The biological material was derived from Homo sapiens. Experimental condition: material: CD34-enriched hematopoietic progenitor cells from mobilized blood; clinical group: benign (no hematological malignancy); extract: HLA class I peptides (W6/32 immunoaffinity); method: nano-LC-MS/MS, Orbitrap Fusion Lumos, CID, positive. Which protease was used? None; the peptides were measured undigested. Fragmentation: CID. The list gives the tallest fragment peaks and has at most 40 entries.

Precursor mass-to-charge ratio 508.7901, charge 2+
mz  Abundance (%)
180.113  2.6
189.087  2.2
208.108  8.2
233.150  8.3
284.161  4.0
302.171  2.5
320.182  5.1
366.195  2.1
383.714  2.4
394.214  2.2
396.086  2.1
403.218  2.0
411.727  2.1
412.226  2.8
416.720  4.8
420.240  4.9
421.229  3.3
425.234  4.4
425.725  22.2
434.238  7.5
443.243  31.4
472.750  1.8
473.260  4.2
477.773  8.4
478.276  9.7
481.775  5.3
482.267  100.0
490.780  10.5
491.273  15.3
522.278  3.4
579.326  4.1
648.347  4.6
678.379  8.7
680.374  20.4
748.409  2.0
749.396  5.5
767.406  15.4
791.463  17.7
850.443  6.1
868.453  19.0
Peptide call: QPLRTTSTL
Posterior probability: 99%
Alternatives: -
Cleavages seen: 7 of 8
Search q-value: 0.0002
Protein match: Histone-lysine N-methyltransferase EHMT1 (EHMT1, Q9H9B1)
Neutral mass: 1015.566 Da
Fragment ions: 189.087 (internal TS); 208.108 (b2-H2O); 233.150 (y2); 302.171 (y3-H2O); 320.182 (y3); 383.714 (b7-H2O 2+); 403.218 (y4-H2O); 421.229 (y4); 434.238 (b8-H2O 2+); 443.243 (b8 2+); 478.276 (b4-NH3); 522.278 (y5); 579.326 (b5-NH3); 678.379 (y6); 680.374 (b6-NH3); 767.406 (b7-NH3); 791.463 (y7); 868.453 (b8-NH3)